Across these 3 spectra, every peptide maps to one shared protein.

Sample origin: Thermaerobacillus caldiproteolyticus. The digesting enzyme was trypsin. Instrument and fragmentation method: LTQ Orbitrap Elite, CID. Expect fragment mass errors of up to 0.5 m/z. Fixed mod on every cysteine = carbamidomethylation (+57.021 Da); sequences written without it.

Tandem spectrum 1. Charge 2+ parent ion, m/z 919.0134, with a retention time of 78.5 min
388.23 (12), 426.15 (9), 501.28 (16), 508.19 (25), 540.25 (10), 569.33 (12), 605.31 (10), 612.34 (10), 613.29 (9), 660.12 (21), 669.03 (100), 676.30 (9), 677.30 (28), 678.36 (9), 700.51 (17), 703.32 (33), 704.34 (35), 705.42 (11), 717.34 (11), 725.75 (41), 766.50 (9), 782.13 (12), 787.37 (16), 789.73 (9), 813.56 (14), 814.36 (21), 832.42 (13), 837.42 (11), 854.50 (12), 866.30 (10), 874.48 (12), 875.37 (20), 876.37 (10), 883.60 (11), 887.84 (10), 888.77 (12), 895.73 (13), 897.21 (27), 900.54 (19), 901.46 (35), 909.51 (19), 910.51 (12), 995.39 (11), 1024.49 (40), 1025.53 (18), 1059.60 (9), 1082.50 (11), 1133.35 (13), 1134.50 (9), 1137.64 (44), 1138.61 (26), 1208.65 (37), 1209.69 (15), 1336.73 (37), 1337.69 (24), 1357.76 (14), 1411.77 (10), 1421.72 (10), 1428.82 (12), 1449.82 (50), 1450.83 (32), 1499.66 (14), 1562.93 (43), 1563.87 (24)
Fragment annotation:
  388.23 y3 +LQK
  501.28 y4 +I
  700.51 y6 +AQ
  813.56 y7 +I
  1411.77 y12
  426.15 b4
  766.50 b7 +PSR
  1024.49 b9 +EE
  1137.64 b10 +I
  569.33 b10(2+)
  1208.65 b11 +A
  1336.73 b12 +Q
  669.03 b12(2+)
  1449.82 b13 +I
  725.75 b13(2+)
  1562.93 b14 +L
  782.13 b14(2+)
  1025.53 b9 isotope
  1138.61 b10 isotope
  1209.69 b11 isotope
  1337.69 b12 isotope
  1450.83 b13 isotope
  1563.87 b14 isotope
Putative peptide: PITNPSREEIAQILQK
Match probability: 99%

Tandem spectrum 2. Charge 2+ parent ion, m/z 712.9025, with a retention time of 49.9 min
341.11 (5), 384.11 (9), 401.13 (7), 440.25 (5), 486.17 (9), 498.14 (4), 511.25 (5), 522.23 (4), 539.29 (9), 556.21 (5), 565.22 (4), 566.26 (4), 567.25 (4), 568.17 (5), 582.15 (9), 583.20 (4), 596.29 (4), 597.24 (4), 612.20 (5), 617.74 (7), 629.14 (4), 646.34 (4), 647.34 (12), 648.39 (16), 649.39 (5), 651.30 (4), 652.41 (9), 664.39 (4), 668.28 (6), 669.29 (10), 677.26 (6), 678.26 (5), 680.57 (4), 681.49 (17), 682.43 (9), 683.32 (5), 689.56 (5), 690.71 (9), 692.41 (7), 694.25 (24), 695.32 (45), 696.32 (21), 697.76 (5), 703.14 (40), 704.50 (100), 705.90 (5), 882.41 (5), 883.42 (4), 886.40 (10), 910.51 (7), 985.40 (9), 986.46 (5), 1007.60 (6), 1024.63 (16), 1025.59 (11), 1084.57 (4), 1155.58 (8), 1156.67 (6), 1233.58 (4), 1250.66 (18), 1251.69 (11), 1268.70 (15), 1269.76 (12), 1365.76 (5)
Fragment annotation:
  401.13 y3 +PER
  629.14 y5 +NN
  886.40 y8 +GLS
  985.40 y9 +V
  1084.57 y10 +V
  1155.58 y11 +A
  1268.70 y12 +I
  341.11 b3 +RIA
  440.25 b4 +V
  539.29 b5 +V
  596.29 b6 +G
  910.51 b9 +LSN
  1024.63 b10 +N
  1250.66 b12 +PE
  384.11 y3-NH3
  498.14 y4-NH3
  612.20 y5-NH3
  522.23 b5-NH3
  692.41 b7-NH3
  1007.60 b10-NH3
  1233.58 b12-NH3
  511.25 a5
  681.49 a7
  986.46 y9 isotope
  1025.59 b10 isotope
  1156.67 y11 isotope
  1251.69 b12 isotope
  1269.76 y12 isotope
Putative peptide: RIAVVGLSNNPER
Match probability: 99%

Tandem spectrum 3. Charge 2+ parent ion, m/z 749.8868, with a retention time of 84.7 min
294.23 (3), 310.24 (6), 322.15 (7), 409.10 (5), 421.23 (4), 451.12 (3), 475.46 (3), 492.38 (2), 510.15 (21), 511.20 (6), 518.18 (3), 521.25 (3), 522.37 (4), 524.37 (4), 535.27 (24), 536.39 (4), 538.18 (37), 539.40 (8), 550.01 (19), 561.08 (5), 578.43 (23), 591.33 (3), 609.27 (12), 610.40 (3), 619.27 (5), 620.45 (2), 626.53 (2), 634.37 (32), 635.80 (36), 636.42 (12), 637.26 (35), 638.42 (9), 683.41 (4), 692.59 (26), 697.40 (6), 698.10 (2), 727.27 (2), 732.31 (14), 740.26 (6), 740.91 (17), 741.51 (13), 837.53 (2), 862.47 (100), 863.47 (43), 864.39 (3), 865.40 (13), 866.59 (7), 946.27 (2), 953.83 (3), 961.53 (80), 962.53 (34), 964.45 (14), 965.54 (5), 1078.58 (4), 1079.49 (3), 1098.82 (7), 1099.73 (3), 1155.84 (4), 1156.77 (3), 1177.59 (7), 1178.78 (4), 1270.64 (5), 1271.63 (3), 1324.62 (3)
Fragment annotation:
  322.15 y2 +FR
  421.23 y3 +V
  535.27 y4 +N
  634.37 y5 +V
  862.47 y7 +DI
  961.53 y8 +V
  550.01 y9(2+) +H
  578.43 y10(2+) +G
  1270.64 y11 +D
  635.80 y11(2+)
  692.59 y12(2+) +I
  538.18 b5
  637.26 b6 +V
  865.40 b8 +DI
  964.45 b9 +V
  1078.58 b10 +N
  1177.59 b11 +V
  1324.62 b12 +F
  518.18 y4-NH3
  619.27 b6-H2O
  510.15 a5
  609.27 a6
  740.91 precursor-H2O(2+)
  536.39 y4 isotope
  620.45 b6-H2O isotope
  638.42 b6 isotope
  863.47 y7 isotope
  866.59 b8 isotope
  962.53 y8 isotope
  965.54 b9 isotope
  1079.49 b10 isotope
  1178.78 b11 isotope
  1271.63 y11 isotope
Putative peptide: DIDGHVDIVNVFR
Match probability: 99%

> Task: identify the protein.
Putative CoA-binding protein (HNR31_002616, A0A7V9Z851).

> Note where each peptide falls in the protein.
PITNPSREEIAQILQK (2-17), RIAVVGLSNNPER (20-32), DIDGHVDIVNVFR (69-81).

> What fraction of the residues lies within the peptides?
30%, that is 42 of 139 residues.